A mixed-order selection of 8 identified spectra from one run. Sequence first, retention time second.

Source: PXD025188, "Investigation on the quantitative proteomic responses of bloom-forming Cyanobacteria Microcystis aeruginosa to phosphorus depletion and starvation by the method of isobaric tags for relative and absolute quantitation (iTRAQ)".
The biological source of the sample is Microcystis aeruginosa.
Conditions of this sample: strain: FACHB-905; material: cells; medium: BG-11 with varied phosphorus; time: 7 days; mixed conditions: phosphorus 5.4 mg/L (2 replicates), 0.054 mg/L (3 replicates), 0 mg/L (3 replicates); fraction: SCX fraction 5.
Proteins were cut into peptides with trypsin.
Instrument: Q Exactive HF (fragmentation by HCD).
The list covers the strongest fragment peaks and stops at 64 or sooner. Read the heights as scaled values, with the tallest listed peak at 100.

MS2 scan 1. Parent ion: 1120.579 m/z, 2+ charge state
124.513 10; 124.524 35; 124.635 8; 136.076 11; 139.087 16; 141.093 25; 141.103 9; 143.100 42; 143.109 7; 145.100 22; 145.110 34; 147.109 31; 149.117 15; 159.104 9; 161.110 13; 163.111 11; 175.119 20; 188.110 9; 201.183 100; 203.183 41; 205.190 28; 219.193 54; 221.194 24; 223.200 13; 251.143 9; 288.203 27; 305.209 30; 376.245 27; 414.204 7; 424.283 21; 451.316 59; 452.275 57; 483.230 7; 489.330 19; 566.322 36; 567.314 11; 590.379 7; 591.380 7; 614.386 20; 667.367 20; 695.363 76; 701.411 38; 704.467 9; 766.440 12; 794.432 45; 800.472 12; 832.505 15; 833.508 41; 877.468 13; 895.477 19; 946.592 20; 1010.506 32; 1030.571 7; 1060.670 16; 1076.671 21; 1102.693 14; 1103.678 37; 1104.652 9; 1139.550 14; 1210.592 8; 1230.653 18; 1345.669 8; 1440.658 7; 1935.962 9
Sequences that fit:
1. [iTRAQ8plex]-FNEVTN[Deamidated]EATEVSYK[iTRAQ8plex]: 99%
Explained peaks: imm(Y) 136.076, intact tag 305.209, a1 424.283, y1 451.316, b1 452.275, b2 566.322, y2 614.386, a3 667.367, b3 695.363, y3 701.411, a4 766.440, b4 794.432, y4 800.472, b5-H2O 877.468, b5 895.477, b6 1010.506, y6 1030.571, b7 1139.550, b8 1210.592, y8 1230.653, y9 1345.669, b10 1440.658
tR = 26.3 min

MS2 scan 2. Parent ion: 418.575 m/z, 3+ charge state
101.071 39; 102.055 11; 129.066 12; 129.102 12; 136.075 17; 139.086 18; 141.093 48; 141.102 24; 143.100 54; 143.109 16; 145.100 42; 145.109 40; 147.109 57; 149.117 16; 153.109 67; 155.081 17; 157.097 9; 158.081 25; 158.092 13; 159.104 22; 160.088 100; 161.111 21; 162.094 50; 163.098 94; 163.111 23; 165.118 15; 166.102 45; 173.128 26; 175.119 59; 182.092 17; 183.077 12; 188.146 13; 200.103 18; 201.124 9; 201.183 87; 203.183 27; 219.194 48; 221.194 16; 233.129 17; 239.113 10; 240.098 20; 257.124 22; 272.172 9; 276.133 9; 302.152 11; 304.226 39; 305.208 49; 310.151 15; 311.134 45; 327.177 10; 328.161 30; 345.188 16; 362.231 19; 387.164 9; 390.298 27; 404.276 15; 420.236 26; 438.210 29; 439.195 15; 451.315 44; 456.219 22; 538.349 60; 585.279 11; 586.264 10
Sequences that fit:
1. QAQQFLSK[iTRAQ8plex]: 99%
Explained peaks: a1 101.071, b2-H2O 182.092, b2-NH3 183.077, b2 200.103, b3-H2O 310.151, b3-NH3 311.134, b3 328.161, b4-H2O 438.210, b4-NH3 439.195, y1 451.315, b4 456.219, y2 538.349, b5-H2O 585.279, b5-NH3 586.264
tR = 19.5 min

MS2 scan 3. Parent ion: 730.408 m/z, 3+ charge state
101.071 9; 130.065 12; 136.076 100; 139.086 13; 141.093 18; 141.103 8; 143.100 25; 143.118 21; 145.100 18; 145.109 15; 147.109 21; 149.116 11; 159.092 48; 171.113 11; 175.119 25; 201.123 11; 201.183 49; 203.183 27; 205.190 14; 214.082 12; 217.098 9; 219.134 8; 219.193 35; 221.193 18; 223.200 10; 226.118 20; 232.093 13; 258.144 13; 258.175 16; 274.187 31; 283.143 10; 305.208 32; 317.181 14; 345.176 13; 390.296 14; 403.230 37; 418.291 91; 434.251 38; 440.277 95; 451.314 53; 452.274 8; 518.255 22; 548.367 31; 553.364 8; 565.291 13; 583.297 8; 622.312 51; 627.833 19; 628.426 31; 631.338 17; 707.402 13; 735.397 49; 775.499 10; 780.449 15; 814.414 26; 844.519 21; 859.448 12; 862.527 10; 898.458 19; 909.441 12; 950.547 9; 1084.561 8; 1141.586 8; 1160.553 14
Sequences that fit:
1. [iTRAQ8plex]-LPLFSVSGPQEVLN[Deamidated]EVR: 99%
Explained peaks: imm(Q) 101.071, y1 175.119, y2 274.187, a1 390.296, y3 403.230, b1 418.291, y4 518.255, b3 628.426, y5 631.338, b4 775.499, b5-H2O 844.519, y7 859.448, b5 862.527, y9 1084.561, y10 1141.586
tR = 40.9 min

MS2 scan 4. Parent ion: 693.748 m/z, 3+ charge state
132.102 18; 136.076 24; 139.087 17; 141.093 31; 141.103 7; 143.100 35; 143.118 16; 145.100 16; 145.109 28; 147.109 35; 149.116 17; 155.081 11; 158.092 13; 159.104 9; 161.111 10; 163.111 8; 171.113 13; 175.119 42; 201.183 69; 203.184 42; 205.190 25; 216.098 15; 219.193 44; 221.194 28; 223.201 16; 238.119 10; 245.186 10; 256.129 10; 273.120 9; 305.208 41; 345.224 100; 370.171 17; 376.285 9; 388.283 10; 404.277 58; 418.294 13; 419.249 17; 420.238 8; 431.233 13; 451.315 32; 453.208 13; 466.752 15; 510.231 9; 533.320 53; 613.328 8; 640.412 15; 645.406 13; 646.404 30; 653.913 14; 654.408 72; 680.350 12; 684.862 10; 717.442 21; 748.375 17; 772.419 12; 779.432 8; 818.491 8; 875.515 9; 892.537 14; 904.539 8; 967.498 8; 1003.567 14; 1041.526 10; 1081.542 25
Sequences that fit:
1. [iTRAQ8plex]-VQ[Deamidated]LATGK[iTRAQ8plex]PGTNTGLL: 99%
Explained peaks: y1 132.102, int. PGT-H2O 238.119, y2 245.186, int. PGT 256.129, int. GTN 273.120, int. PGTN 370.171, a1 376.285, b1 404.277, b2 533.320, b7-H2O++ 645.406, b3 646.404, b7++ 654.408, b4 717.442, y8 772.419, b5 818.491, b6 875.515
tR = 30.6 min

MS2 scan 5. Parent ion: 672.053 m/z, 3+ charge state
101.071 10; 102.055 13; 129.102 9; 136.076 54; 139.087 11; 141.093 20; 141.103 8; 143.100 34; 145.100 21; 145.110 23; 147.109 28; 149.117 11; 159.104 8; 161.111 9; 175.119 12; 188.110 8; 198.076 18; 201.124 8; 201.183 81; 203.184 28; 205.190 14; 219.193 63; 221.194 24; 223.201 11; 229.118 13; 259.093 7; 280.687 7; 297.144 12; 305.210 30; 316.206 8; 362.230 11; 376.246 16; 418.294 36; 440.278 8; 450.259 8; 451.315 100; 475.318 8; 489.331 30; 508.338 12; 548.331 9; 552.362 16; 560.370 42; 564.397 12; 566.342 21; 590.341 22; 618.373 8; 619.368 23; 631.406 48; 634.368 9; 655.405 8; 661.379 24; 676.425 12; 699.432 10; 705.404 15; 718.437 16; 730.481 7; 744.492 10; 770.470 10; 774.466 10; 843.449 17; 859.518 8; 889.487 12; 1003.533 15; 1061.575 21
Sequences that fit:
1. [iTRAQ8plex]-GIDALN[Deamidated]NLQAFTK[iTRAQ8plex]: 90%
2. [iTRAQ8plex]-GIDALNN[Deamidated]LQAFTK[iTRAQ8plex]: 5%
Same sequence; the site is what is uncertain.
Explained peaks for the leading candidate: imm(Q) 101.071, intact tag 305.210, b1 362.230, y1 451.315, b2 475.318, y2 552.362, b3 590.341, b4 661.379, y3 699.432, y4 770.470, b5 774.466, b6 889.487, b7 1003.533
tR = 37.5 min

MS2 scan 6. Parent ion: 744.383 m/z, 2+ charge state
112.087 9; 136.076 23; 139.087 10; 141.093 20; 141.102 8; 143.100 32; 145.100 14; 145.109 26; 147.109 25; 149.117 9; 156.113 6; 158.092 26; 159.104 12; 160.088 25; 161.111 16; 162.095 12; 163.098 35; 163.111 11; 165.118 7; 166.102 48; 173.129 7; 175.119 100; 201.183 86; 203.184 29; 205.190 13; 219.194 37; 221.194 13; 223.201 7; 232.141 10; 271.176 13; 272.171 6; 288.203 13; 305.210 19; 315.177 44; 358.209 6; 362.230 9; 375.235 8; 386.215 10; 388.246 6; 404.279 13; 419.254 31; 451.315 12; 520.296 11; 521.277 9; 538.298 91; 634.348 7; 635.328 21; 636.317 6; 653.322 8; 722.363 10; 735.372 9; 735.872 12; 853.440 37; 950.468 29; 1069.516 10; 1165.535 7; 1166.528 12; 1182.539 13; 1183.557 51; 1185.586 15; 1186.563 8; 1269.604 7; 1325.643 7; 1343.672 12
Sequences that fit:
1. [iTRAQ8plex]-NTDSLDYSIR: 99%
Explained peaks: imm(R-NH3) 112.087, imm(Y) 136.076, y1-NH3 158.092, y1 175.119, y2-NH3 271.176, y2 288.203, intact tag 305.210, y3-NH3 358.209, y3 375.235, b1 419.254, b2 520.296, y4-NH3 521.277, y4 538.298, b3 635.328, y5 653.322, b4 722.363, p-H2O++ 735.372, p-NH3++ 735.872, y7 853.440, b6 950.468, y9 1069.516
tR = 22.0 min

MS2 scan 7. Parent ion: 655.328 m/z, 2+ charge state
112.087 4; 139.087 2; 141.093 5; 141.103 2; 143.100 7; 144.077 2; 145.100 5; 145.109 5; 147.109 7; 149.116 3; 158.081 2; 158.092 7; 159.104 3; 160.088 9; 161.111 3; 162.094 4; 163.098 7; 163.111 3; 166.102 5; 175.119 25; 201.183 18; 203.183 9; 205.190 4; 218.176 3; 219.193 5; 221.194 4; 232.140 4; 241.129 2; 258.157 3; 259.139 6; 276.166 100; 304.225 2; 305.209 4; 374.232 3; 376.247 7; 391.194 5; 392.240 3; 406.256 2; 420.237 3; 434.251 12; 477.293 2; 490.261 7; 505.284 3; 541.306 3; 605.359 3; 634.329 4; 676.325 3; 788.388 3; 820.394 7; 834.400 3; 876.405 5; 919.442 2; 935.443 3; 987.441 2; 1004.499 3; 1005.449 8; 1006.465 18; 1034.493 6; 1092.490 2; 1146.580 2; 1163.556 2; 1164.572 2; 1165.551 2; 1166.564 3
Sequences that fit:
1. [iTRAQ8plex]-EAQ[Deamidated]ADVDTR: 99%
Explained peaks: imm(R-NH3) 112.087, y1-NH3 158.092, y1 175.119, y2-H2O 258.157, y2-NH3 259.139, y2 276.166, y3 391.194, a1 406.256, b1 434.251, a2 477.293, y4 490.261, b3 634.329, y6 676.325, b5 820.394, y8 876.405, b7 1034.493
tR = 15.2 min

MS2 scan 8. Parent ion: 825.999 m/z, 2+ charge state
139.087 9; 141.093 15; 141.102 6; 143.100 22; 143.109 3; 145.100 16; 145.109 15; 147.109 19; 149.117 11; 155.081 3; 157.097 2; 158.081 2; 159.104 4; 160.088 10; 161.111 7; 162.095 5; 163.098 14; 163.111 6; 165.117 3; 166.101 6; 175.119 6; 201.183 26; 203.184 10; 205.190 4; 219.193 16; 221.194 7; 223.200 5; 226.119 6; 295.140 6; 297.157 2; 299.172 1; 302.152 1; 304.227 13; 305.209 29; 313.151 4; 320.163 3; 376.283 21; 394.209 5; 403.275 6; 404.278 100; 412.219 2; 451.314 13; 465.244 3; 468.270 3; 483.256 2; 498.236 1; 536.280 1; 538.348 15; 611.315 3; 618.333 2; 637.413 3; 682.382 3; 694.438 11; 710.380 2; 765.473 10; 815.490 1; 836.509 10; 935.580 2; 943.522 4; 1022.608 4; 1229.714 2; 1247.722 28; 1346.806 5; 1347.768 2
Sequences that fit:
1. [iTRAQ8plex]-VPGASVAAGVSK[iTRAQ8plex]: 99%
Explained peaks: int. PGA 226.119, int. VAAG 299.172, intact tag 305.209, int. PGAS 313.151, a1 376.283, b1 404.278, int. PGASV 412.219, y1 451.314, int. PGASVA 483.256, y2 538.348, y3 637.413, y4 694.438, y5 765.473, b6 815.490, y6 836.509, y7 935.580, y8 1022.608, y11-H2O 1229.714, y11 1247.722
tR = 21.5 min